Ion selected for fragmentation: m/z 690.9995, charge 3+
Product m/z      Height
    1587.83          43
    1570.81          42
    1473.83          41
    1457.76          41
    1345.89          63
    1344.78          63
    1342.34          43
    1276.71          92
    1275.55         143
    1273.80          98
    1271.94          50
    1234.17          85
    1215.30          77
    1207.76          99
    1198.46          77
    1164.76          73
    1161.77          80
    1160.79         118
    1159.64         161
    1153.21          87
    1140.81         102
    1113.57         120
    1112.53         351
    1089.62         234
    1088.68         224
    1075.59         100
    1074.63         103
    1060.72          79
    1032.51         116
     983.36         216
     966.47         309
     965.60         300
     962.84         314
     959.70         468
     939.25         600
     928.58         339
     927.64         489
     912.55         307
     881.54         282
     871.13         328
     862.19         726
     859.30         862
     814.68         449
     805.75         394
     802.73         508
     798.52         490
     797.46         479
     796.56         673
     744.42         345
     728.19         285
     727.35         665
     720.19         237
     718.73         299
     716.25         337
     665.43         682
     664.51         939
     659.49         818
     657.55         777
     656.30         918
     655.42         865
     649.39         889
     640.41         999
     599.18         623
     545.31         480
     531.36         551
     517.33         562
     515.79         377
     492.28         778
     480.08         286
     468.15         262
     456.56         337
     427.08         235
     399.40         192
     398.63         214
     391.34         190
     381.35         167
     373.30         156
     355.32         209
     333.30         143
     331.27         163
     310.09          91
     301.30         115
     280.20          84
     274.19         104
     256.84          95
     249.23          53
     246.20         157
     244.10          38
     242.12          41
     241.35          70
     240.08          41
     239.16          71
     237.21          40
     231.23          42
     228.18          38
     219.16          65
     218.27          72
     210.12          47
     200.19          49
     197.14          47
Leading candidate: H(+57.02)C(+57.02)IMQANAEYHQSILAK
Probability: 0.70
Could also be: (+57.02)-HC(+57.02)IMQANAEYHQSILAK, probability 0.20
The peaks do not settle the modification site.
Protein: Programmed cell death 6-interacting protein (PDCD6IP, Q8WUM4); Measured neutral mass: 2069.977 Da
Peaks accounted for for the first candidate: y_2 +AK at 218.27 | y_3 +L at 331.27 | y_5 +SI at 531.36 | y_6 +Q at 659.49 | y_7 +H at 796.56 | y_8 +Y at 959.70 | y_9 +E at 1088.68 | y_10 +A at 1159.64 | y_11 +N at 1273.80 | y_12 +A at 1344.78 | y_14²⁺ +MQ at 802.73 | y_15²⁺ +I at 859.30 | y_16²⁺ +C(+57.02) at 939.25 | b_2 +H(+57.02)C(+57.02) at 355.32 | b_3 +I at 468.15 | b_4 +M at 599.18 | b_5 +Q at 727.35 | b_6 +A at 798.52 | b_7 +N at 912.55 | b_8 +A at 983.36 | b_8²⁺ at 492.28 | b_9 +E at 1112.53 | b_10 +Y at 1275.55 | b_13²⁺ +HQS at 814.68 | b_14²⁺ +I at 871.13 | b_15²⁺ +L at 927.64 | b_16²⁺ +A at 962.84 | y_2-H2O at 200.19 | b_5 iso1 at 728.19 | b_9 iso1 at 1113.57 | y_10 iso1 at 1160.79 | b_10 iso1 at 1276.71 | y_12 iso1 at 1345.89

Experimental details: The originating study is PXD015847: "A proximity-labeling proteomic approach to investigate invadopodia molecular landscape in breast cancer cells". Sample species: Homo sapiens. Experimental condition: strain: MDA-MB-231; material: cells; extract: avidin pulldown of biotinylated proteins. The sample was digested using trypsin. Mass spectrometer: LTQ Orbitrap Velos. Fragment tolerance: 0.5 m/z.